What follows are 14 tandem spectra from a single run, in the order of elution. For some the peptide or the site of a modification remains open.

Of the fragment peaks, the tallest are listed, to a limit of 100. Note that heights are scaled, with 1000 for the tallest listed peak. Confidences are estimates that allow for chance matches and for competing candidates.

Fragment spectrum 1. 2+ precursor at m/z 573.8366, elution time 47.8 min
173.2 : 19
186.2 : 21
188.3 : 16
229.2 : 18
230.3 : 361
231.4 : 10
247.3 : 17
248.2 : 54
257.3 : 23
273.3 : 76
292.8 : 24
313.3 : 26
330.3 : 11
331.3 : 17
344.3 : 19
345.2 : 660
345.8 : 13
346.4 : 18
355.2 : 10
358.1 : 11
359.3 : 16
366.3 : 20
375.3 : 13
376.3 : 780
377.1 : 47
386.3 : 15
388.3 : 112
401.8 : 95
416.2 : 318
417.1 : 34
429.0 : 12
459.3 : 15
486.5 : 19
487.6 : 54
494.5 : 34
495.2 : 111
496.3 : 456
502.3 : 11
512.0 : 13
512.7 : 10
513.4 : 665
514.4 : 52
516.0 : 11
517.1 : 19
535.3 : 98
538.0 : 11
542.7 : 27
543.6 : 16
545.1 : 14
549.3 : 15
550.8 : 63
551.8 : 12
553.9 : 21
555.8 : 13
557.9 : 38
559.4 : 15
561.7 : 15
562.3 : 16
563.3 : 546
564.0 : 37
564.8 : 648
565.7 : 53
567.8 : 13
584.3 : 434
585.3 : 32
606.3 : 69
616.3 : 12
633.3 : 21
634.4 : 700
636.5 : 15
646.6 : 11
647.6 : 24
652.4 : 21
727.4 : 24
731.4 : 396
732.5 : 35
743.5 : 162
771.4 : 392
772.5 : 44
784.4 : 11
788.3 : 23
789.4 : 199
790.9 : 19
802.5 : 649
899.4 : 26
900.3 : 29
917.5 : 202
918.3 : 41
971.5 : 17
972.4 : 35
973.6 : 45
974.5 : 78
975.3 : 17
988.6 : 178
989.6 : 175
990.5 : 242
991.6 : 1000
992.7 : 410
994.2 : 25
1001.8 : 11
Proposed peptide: no reliable match
Observed mass: 1145.659 Da

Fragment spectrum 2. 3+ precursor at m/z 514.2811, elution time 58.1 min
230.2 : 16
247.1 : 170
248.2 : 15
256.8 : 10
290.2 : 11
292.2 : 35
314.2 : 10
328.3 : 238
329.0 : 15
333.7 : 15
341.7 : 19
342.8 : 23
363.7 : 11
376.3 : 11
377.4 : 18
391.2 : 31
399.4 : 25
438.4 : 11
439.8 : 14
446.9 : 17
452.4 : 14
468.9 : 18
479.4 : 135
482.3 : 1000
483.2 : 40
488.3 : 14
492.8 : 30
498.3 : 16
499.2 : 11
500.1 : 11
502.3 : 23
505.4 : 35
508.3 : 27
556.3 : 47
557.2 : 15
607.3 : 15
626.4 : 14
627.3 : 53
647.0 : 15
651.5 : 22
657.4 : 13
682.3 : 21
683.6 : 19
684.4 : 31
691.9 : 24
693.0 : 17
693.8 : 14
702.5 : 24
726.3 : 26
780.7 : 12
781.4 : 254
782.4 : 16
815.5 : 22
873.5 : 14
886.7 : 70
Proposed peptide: (+229.16)-GNVTTLVAHEDR
Reliability: fairly confident, 85%
Calculated monoisotopic mass: 1539.8208 Da; Bond coverage: 4 of 11; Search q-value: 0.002; Observed mass: 1539.821 Da; Order not fixed by the main ion series: G1-T5, H9-R12
Annotation: 556.3 is y4, 627.3 is y5 +A, 726.3 is y6 +V, 702.5 is b5, 815.5 is b6 +L, 482.3 is b3-H2O, 399.4 is b6-H2O++, 557.2 is y4 M+1

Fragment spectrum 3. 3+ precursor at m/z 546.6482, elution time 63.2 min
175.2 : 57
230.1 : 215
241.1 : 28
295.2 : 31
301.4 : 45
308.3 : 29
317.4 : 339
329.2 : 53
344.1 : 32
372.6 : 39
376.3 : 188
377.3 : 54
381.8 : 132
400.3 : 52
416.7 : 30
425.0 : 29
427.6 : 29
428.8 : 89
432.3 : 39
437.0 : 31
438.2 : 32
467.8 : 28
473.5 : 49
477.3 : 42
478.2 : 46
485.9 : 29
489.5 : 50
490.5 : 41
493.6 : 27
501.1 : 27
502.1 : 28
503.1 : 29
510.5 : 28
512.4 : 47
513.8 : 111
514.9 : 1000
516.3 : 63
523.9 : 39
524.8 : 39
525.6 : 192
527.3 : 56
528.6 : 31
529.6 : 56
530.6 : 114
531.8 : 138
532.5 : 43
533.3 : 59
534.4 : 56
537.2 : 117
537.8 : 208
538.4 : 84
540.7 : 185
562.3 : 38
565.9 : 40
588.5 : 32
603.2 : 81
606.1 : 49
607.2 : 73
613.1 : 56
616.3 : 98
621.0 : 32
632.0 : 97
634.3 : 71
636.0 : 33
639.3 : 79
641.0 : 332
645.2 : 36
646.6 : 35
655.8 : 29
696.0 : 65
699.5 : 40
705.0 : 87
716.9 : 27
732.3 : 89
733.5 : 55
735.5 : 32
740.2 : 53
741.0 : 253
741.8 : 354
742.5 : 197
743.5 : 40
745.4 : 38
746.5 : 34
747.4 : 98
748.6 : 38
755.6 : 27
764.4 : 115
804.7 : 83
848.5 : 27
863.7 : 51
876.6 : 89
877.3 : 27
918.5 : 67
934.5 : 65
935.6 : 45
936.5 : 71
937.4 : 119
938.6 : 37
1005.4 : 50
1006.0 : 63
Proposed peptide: (+229.16)-MATTLEETRK(+229.16)
Reliability: fairly confident, 95%
Calculated monoisotopic mass: 1636.9224 Da; Bond coverage: 7 of 9; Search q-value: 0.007; Observed mass: 1636.923 Da; Order not fixed by the main ion series: M1-A2, T4-L5
Annotation: 376.3 is y1 +K(+229.16), 532.5 is y2 +R, 317.4 is y3++ +T, 381.8 is y4++ +E, 432.3 is b2 +(+229.16)-MA, 533.3 is b3 +T, 747.4 is b5 +TL, 876.6 is b6 +E, 632.0 is b9++ +ETR, 616.3 is b4-H2O or y3-NH3, 540.7 is parent-H2O+++, 377.3 is y1 M+1

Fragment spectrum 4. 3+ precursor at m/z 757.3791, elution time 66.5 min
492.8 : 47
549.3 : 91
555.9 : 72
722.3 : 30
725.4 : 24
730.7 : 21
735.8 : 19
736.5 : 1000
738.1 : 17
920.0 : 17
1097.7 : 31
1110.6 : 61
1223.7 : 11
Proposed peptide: unidentified
Observed mass: 2269.115 Da

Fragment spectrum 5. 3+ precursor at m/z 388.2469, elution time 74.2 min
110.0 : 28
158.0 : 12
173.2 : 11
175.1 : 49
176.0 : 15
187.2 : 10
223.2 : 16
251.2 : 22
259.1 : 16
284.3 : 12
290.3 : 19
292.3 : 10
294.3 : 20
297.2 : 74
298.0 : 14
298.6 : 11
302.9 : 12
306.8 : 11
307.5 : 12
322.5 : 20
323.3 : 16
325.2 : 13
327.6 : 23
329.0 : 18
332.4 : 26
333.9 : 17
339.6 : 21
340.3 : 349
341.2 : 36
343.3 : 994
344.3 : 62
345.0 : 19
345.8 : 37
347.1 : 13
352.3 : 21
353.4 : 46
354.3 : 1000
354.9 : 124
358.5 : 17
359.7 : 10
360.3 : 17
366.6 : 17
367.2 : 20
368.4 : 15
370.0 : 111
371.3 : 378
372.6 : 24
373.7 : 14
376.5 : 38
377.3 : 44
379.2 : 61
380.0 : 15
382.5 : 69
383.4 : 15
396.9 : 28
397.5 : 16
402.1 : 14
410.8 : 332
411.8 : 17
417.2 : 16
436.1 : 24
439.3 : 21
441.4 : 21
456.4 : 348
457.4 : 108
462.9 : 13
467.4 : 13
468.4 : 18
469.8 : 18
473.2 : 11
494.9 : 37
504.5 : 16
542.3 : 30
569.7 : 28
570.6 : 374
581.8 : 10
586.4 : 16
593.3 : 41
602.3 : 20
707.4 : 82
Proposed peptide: (+229.16)-LNLHIPAR
Reliability: fairly confident, 85%
Calculated monoisotopic mass: 1161.7185 Da; Bond coverage: 3 of 7; Observed mass: 1161.719 Da; Order not fixed by the main ion series: L1-L3, I5-A7
Annotation: 175.1 is y1 +R, 456.4 is y4 +IPA, 593.3 is y5 +H, 297.2 is y5++, 570.6 is b3 +(+229.16)-LNL, 707.4 is b4 +H, 494.9 is b7++ +IPA, 343.3 is y3 or b1, 410.8 is y7++ or b5++

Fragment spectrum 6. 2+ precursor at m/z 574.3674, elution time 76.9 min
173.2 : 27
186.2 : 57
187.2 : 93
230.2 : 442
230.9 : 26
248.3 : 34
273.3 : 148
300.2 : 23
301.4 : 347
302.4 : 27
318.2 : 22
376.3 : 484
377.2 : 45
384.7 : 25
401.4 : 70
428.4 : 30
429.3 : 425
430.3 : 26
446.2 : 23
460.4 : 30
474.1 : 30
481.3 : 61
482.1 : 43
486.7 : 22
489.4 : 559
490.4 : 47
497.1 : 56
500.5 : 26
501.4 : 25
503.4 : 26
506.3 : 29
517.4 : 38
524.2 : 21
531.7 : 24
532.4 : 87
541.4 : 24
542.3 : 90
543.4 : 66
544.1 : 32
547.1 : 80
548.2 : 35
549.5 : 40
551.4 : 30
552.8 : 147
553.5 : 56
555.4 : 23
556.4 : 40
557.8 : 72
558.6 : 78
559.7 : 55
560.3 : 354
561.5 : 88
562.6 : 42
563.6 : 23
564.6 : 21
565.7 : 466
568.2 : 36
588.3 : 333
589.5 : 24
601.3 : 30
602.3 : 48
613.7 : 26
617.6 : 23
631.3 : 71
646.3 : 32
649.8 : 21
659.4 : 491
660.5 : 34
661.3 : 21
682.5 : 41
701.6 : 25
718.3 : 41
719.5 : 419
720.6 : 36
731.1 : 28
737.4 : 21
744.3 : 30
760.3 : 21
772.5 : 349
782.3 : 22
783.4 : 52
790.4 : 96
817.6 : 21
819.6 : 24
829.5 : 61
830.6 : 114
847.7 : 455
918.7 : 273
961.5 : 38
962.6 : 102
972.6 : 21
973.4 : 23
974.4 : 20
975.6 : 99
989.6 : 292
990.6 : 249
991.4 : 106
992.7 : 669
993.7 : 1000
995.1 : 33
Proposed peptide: no peptide assigned
Observed mass: 1146.720 Da

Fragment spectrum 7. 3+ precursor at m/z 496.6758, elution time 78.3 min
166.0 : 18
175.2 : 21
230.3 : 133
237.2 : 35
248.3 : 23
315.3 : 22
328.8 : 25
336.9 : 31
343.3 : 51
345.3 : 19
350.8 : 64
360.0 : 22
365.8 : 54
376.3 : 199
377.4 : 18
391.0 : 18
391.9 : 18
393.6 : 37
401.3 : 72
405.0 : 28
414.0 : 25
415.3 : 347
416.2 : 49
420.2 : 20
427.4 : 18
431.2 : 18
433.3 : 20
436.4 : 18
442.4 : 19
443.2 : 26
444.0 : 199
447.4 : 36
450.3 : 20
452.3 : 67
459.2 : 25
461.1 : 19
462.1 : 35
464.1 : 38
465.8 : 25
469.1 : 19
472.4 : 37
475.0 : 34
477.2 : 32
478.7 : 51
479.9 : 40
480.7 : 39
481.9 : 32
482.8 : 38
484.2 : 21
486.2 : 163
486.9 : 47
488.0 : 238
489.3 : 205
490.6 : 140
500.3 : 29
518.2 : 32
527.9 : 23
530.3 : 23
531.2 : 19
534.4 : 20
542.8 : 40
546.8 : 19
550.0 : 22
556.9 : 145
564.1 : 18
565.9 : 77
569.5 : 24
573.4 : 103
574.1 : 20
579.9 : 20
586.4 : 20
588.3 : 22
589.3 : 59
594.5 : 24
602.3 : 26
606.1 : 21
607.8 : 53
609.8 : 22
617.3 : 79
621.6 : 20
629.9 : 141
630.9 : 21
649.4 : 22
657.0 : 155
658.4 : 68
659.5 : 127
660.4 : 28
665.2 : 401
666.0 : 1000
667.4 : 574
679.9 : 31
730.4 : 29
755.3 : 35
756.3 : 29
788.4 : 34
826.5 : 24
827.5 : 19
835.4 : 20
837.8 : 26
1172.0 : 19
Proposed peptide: (+229.16)-LK(+229.16)EGIIK(+229.16)
Reliability: fairly confident, 95%
Calculated monoisotopic mass: 1487.0055 Da; Bond coverage: 6 of 6; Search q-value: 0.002; Observed mass: 1487.006 Da; Order not fixed by the main ion series: none
Annotation: 376.3 is y1 +K(+229.16), 489.3 is y2 +I, 602.3 is y3 +I, 659.5 is y4 +G, 788.4 is y5 +E, 573.4 is y6++ +K(+229.16), 343.3 is b1 +(+229.16)-L, 415.3 is b3++ +K(+229.16)E, 444.0 is b4++ +G, 556.9 is b6++ +II, 315.3 is a1, 377.4 is y1 M+1, 660.4 is y4 M+1

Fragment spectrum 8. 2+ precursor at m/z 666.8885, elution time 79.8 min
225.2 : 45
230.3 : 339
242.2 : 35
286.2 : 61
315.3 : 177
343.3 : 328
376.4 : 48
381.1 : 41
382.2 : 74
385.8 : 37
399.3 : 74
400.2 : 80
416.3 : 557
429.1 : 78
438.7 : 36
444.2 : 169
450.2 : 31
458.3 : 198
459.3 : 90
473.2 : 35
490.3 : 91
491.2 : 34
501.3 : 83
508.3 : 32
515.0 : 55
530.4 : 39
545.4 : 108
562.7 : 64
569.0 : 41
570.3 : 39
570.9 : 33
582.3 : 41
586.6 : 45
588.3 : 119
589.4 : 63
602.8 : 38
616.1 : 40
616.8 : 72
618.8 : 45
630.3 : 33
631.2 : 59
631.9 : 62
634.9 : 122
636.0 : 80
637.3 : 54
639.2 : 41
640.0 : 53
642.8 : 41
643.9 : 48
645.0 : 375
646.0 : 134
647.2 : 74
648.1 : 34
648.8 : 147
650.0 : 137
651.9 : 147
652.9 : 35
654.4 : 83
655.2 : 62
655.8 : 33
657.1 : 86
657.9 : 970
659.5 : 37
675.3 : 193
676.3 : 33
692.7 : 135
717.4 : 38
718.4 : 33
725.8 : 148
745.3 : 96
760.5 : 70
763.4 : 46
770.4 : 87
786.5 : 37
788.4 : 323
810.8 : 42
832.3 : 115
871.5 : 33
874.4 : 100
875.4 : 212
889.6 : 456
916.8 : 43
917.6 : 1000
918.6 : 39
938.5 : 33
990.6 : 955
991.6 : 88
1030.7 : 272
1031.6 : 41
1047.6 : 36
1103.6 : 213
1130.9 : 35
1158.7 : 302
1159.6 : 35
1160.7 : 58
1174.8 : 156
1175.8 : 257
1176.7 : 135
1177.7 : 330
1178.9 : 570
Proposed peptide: (+229.16)-IASSSLQELR
Reliability: fairly confident, 85%
Calculated monoisotopic mass: 1331.7612 Da; Bond coverage: 6 of 9; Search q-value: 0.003; Observed mass: 1331.762 Da; Order not fixed by the main ion series: A2-S3, Q7-L9
Annotation: 545.4 is y4, 745.3 is y6 +SL, 832.3 is y7 +S, 990.6 is y9 +AS, 343.3 is b1 +(+229.16)-I, 501.3 is b3 +AS, 588.3 is b4 +S, 675.3 is b5 +S, 788.4 is b6 +L, 1158.7 is b9 +QEL, 399.3 is y3-H2O, 400.2 is y3-NH3, 570.3 is b4-H2O, 770.4 is b6-H2O, 315.3 is a1, 657.9 is parent-H2O++, 676.3 is b5 M+1, 991.6 is y9 M+1, 1159.6 is b9 M+1

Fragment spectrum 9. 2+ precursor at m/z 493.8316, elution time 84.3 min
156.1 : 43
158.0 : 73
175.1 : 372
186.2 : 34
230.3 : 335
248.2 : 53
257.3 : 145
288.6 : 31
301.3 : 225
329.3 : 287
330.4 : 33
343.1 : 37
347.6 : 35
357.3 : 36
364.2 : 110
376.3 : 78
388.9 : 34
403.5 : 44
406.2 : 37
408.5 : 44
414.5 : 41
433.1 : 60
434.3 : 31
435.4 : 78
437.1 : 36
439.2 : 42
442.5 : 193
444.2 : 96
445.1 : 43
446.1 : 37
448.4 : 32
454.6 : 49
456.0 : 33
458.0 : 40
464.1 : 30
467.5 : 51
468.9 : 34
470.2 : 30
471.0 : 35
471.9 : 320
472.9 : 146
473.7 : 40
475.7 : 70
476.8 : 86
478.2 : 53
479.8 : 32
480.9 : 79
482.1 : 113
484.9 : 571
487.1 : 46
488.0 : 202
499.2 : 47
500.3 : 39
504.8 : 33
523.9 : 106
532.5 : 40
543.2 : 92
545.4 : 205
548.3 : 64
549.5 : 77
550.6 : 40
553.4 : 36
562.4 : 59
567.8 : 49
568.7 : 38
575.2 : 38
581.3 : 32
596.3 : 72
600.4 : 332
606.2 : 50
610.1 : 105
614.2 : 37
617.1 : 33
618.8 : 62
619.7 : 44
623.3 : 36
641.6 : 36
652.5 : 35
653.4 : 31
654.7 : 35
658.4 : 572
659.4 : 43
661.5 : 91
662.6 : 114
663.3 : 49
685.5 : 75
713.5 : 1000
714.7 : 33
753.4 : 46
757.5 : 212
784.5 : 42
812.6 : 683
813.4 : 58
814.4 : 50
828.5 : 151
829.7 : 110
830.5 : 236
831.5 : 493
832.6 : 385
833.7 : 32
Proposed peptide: (+229.16)-VITGLVR
Reliability: leaning, 80%
Observed mass: 985.649 Da
Annotation: 175.1 is y1 +R, 444.2 is y4 +GLV, 545.4 is y5 +T, 658.4 is y6 +I, 329.3 is b1 +(+229.16)-V, 442.5 is b2 +I, 600.4 is b4 +TG, 713.5 is b5 +L, 812.6 is b6 +V, 301.3 is a1, 484.9 is parent-H2O++, 659.4 is y6 M+1, 813.4 is b6 M+1

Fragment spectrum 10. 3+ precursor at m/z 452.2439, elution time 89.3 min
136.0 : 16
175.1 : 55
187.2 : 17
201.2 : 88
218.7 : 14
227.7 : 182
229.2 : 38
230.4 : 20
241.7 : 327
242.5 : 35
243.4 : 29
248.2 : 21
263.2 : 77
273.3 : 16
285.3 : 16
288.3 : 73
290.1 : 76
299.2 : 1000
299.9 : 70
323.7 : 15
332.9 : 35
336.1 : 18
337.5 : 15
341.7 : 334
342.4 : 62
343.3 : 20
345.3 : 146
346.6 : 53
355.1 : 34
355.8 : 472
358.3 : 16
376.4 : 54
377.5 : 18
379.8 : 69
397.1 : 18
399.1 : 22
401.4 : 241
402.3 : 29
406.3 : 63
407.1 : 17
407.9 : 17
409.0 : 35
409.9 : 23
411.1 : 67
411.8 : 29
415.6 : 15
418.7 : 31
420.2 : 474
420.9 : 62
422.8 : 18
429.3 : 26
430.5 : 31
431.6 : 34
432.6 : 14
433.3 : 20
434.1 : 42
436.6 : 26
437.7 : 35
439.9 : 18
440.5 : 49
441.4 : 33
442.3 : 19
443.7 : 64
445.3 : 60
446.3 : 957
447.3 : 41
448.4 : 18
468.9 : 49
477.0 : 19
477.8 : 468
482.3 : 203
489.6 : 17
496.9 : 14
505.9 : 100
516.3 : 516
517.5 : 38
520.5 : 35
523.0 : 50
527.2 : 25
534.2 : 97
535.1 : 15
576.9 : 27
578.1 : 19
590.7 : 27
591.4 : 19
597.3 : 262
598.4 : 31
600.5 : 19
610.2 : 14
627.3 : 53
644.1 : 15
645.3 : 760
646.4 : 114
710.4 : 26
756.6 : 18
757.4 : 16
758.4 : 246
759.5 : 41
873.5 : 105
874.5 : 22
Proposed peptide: (+229.16)-DHDERAARR
Reliability: doubtful, 30%
Observed mass: 1353.710 Da
Annotation: 175.1 is y1 +R, 758.4 is y6, 379.8 is y6++, 873.5 is y7 +D, 505.9 is y8++ +H, 345.3 is b1 +(+229.16)-D, 482.3 is b2 +H, 241.7 is b2++, 597.3 is b3 +D, 299.2 is b3++, 446.3 is parent-H2O+++, 598.4 is b3 M+1, 759.5 is y6 M+1, 874.5 is y7 M+1

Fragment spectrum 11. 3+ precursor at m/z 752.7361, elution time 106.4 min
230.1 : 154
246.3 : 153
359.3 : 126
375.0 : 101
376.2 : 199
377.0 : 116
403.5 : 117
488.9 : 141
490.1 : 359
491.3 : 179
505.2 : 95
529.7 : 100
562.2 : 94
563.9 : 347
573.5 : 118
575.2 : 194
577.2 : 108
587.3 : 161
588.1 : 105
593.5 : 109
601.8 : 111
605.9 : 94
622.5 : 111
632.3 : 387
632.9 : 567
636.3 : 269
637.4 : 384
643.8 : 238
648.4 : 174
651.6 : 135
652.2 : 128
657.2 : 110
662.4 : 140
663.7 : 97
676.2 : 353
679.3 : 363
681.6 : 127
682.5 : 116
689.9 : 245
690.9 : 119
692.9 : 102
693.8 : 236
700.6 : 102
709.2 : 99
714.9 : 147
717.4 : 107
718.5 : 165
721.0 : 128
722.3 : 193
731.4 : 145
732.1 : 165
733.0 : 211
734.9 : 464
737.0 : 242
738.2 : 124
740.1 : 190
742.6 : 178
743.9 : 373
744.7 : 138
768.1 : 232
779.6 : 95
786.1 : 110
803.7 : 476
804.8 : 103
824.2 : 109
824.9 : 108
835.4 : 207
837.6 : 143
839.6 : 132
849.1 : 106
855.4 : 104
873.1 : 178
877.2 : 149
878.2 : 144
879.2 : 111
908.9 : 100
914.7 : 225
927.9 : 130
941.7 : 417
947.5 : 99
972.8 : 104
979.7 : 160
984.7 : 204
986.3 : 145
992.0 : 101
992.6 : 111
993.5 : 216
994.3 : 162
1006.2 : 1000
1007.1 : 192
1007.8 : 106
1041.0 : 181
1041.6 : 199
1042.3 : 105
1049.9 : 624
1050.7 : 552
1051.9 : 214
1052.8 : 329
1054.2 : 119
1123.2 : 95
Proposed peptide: (+229.16)-AEFATEDK(+229.16)IAAFEEAR
Reliability: fairly confident, 95%
Calculated monoisotopic mass: 2255.1840 Da; Bond coverage: 11 of 15; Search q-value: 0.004; Observed mass: 2255.186 Da; Order not fixed by the main ion series: A1-F3, T5-E6, I9-A10
Annotation: 246.3 is y2 +AR, 722.3 is y6, 632.3 is y9++ +K(+229.16)IA, 689.9 is y10++ +D, 577.2 is b3 +(+229.16)-AEF, 648.4 is b4 +A, 993.5 is b7 +TED, 676.2 is b8++ +K(+229.16), 768.1 is b10++ +IA, 803.7 is b11++ +A, 877.2 is b12++ +F, 941.7 is b13++ +E, 1006.2 is b14++ +E, 1041.6 is b15++ +A, 731.4 is b5-H2O

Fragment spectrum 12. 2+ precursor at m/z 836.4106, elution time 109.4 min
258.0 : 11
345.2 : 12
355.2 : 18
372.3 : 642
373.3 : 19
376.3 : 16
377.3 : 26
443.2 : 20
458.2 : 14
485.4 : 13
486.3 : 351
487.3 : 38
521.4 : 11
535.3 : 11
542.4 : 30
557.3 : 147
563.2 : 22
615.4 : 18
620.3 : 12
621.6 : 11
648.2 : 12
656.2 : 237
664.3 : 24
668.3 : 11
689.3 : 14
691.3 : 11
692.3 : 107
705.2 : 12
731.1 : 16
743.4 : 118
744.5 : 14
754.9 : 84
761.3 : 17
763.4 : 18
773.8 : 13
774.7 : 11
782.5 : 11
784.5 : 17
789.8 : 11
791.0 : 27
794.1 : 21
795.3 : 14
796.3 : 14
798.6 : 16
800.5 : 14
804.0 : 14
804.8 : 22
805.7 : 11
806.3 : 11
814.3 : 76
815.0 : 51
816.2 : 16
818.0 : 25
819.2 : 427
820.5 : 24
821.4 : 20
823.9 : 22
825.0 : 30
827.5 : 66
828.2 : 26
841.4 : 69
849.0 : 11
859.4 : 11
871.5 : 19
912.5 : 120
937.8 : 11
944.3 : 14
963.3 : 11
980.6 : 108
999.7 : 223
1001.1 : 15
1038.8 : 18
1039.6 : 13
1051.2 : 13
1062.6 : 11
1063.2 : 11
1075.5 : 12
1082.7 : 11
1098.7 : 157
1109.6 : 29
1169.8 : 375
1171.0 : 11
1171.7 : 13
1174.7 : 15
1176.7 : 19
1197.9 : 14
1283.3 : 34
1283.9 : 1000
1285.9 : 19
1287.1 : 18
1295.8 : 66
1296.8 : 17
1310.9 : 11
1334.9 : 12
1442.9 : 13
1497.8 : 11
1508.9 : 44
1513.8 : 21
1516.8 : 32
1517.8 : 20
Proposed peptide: (+229.16)-FWEPTNGIC(+57.02)YR
Reliability: leaning, 70%
Observed mass: 1670.807 Da
Annotation: 980.6 is y8, 1109.6 is y9 +E, 1295.8 is y10 +W, 377.3 is b1 +(+229.16)-F, 563.2 is b2 +W, 692.3 is b3 +E, 664.3 is a3, 827.5 is parent-H2O++, 1296.8 is y10 M+1

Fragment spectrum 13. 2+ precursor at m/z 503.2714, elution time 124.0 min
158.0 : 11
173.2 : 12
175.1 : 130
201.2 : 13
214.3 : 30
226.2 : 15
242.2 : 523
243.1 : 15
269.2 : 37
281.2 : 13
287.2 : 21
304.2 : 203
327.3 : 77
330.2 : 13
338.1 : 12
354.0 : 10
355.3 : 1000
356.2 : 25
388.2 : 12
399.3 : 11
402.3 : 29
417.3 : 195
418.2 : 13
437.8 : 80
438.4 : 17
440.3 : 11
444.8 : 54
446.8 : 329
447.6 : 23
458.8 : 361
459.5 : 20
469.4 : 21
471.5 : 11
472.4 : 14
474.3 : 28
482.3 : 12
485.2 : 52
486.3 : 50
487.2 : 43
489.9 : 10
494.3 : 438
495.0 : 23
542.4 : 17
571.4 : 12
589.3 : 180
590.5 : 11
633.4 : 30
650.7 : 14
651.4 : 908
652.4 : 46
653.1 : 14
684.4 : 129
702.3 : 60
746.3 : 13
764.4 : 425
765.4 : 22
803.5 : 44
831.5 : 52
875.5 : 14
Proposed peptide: (+42.01)-AQLFSIER
Reliability: fairly confident, 95%
Calculated monoisotopic mass: 1004.5291 Da; Bond coverage: 6 of 7; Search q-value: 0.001; Observed mass: 1004.528 Da; Order not fixed by the main ion series: F4-S5
Annotation: 175.1 is y1 +R, 304.2 is y2 +E, 417.3 is y3 +I, 651.4 is y5 +FS, 764.4 is y6 +L, 446.8 is y7++ +Q, 242.2 is b2 +(+42.01)-AQ, 355.3 is b3 +L, 589.3 is b5 +FS, 702.3 is b6 +I, 831.5 is b7 +E, 287.2 is y2-NH3, 633.4 is y5-H2O, 437.8 is y7-H2O++, 485.2 is b4-NH3, 684.4 is b6-H2O, 214.3 is a2, 327.3 is a3, 474.3 is a4, 803.5 is a7, 494.3 is parent-H2O++, 356.2 is b3 M+1, 418.2 is y3 M+1, 590.5 is b5 M+1, 652.4 is y5 M+1, 765.4 is y6 M+1

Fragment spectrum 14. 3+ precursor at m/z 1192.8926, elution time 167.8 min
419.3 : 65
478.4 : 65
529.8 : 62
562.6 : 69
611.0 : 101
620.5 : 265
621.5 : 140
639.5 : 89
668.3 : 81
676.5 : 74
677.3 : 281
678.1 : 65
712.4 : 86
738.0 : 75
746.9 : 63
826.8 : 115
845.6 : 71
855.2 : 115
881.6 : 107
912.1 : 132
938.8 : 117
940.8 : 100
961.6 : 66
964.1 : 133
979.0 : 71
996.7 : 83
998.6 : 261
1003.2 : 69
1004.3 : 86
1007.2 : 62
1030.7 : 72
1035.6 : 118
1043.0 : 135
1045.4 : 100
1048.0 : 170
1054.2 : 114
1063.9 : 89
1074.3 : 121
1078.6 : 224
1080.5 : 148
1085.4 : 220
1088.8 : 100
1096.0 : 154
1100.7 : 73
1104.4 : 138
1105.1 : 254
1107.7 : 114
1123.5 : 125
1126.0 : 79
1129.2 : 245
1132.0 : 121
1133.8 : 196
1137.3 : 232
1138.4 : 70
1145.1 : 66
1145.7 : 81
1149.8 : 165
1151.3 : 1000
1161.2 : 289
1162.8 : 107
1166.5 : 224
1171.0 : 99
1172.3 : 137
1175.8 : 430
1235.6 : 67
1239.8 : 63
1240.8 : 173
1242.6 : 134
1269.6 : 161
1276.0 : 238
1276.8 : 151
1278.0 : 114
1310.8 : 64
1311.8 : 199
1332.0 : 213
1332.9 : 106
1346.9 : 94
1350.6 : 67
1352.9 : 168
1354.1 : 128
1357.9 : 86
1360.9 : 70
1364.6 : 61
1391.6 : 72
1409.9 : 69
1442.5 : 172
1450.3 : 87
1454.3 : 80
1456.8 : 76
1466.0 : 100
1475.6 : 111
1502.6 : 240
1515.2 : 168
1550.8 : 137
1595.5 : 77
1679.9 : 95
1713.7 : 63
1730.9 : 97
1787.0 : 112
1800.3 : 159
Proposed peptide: none found
Observed mass: 3575.656 Da

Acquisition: Sample from Paratrimastix pyriformis. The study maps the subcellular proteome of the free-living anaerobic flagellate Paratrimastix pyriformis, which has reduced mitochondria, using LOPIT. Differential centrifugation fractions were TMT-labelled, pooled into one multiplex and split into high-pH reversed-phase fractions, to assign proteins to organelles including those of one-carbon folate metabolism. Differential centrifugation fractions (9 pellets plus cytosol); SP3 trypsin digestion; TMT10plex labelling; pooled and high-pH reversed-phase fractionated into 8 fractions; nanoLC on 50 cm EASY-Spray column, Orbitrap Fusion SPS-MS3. The sample: material: cells; tmt channels: differential centrifugation subcellular fractions (LOPIT). Enzyme used for proteolysis: trypsin. Recorded with CID fragmentation (instrument: Orbitrap Fusion). Expect fragment mass errors of up to 0.5 m/z.